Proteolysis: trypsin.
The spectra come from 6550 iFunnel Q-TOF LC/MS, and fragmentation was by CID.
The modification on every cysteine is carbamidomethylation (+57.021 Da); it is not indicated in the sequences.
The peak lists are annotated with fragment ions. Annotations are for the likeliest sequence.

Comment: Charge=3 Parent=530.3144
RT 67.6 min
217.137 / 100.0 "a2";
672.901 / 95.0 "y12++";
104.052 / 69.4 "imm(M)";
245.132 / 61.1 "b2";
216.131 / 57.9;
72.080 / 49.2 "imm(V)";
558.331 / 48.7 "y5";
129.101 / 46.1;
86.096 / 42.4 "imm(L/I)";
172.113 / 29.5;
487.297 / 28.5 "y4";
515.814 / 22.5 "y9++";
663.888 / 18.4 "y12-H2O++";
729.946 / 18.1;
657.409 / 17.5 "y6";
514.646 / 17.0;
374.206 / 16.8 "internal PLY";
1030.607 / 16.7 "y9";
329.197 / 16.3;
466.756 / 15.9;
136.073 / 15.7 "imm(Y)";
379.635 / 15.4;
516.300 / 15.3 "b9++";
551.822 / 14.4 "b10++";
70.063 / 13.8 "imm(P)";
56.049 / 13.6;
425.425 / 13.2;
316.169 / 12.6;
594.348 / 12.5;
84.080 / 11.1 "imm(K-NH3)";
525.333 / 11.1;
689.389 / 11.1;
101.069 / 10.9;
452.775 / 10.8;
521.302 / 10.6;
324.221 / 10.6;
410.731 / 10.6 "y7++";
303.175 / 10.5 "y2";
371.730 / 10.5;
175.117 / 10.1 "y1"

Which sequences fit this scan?
MIVSKPLYVALAQR
Estimated probability: 99%
Next best: n/a

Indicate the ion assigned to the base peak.
m/z 217.137 is identified as a2, representing the first 2 residues (MI), charge 1+, minus CO.

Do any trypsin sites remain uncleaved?
Zero missed sites.

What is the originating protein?
Polyadenylate-binding protein (L484_027495, W9RY32, Morus notabilis), residues 376 to 389.